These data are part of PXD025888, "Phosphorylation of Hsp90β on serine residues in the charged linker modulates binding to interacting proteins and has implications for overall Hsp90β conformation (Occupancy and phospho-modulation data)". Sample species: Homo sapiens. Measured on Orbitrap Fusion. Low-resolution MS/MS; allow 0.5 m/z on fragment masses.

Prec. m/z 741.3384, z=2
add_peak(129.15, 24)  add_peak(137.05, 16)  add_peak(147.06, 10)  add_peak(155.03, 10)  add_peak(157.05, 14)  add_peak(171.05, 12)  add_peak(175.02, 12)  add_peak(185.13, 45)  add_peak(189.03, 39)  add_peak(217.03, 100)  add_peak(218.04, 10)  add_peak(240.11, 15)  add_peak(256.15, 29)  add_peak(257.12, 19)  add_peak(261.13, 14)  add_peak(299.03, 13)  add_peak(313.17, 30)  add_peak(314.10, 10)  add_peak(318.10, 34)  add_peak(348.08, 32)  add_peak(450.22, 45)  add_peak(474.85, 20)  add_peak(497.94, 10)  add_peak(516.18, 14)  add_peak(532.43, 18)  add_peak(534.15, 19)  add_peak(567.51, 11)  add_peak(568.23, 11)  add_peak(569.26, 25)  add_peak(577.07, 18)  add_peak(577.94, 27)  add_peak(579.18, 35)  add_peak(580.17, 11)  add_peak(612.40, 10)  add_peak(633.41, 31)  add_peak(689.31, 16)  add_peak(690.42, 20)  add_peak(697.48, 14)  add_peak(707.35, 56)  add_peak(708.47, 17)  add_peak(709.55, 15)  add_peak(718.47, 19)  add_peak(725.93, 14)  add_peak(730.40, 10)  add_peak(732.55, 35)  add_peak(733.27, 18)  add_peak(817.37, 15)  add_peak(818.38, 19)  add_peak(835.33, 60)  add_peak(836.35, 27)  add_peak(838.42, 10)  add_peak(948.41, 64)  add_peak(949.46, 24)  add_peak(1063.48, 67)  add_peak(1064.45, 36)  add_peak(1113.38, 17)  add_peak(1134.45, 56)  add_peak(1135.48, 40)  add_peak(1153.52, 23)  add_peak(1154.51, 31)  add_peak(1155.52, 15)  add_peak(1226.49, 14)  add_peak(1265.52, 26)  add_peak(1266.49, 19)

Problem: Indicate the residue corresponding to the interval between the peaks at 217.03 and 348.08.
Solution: They sit 131.05 apart, and that matches methionine (M) (residue mass 131.04).

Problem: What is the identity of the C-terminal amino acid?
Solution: Arginine (R).

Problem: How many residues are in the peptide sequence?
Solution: Peptide length = 12 residues.

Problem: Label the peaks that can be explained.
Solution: 185.13 [y1] | 189.03 [a2] | 217.03 [b2] | 313.17 [y2] | 348.08 [b3] | 450.22 [y3] | 474.85 [y7^2+] | 516.18 [b5-H2O] | 532.43 [y8^2+] | 534.15 [b5] | 579.18 [y4] | 580.17 [y4 13C] | 633.41 [y10^2+] | 689.31 [y5-H2O] | 707.35 [y5] | 708.47 [y5 13C] | 732.55 [precursor-H2O^2+] | 817.37 [y6-H2O] | 818.38 [y6-NH3] | 835.33 [y6] | 836.35 [y6 13C] | 948.41 [y7] | 949.46 [y7 13C] | 1063.48 [y8] | 1064.45 [y8 13C] | 1134.45 [y9] | 1135.48 [y9 13C] | 1265.52 [y10] | 1266.49 [y10 13C]

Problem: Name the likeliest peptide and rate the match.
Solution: {"SEMADLQQEHQR[+10.0083]": 0.99}